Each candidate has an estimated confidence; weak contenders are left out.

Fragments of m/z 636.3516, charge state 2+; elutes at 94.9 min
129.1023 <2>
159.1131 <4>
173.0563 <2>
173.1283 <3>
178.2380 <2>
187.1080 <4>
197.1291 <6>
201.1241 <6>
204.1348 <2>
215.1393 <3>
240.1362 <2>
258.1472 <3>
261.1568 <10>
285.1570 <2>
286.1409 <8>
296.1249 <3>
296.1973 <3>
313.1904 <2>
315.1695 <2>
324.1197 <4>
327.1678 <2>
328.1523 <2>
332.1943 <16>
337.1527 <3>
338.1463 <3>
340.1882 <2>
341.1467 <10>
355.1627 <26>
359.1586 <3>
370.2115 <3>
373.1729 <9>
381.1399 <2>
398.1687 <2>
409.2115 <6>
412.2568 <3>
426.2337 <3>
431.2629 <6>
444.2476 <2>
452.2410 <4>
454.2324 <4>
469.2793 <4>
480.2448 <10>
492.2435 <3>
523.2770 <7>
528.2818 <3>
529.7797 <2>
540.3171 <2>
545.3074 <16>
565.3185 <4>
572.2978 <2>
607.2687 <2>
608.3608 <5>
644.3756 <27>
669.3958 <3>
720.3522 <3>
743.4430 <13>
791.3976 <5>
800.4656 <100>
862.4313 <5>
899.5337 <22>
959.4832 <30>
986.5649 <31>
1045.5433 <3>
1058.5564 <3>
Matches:
1. GDISVGVVNVAGGK: near certain
Precursor error: +0.4 ppm; Bond coverage: 11 of 13; Protein match: Nematode Specific Peptide family (nsph-3.2, Q17633); Location: 310-323
Peaks accounted for: [(800.4656, "y9"), (986.5649, "y11"), (644.3756, "y7"), (355.1627, "b4-H2O"), (899.5337, "y10"), (545.3074, "y6"), (332.1943, "y4"), (743.4430, "y8"), (261.1568, "y3"), (373.1729, "b4"), (286.1409, "b3"), (431.2629, "y5"), (201.1241, "internal IS"), (187.1080, "y2-NH3"), (454.2324, "b5-H2O"), (412.2568, "internal VVNV"), (528.2818, "y6-NH3"), (258.1472, "a3"), (370.2115, "internal GVVN"), (173.1283, "internal IS-CO"), (315.1695, "y4-NH3"), (285.1570, "internal NVA"), (313.1904, "internal VVN"), (173.0563, "b2"), (129.1023, "y1-H2O"), (204.1348, "y2")]
Probable second peptide in the scan: ITVPAALDTESR [z=2] - b2 215.1393, y4 492.2435, y5 607.2687, y6 720.3522, y7 791.3976, y8 862.4313, y9 959.4832, y10 1058.5564

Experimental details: Sample source (organism): Caenorhabditis elegans. Conditions of this sample: material: whole body; genotype: wild type; treatment: Pseudomonas lurida MYb11; time: 12 h post L4 (young adult); medium: peptone-free medium plates. The digest was prepared with trypsin. The mass spectrometer used was Orbitrap Fusion Lumos, with HCD as the fragmentation method.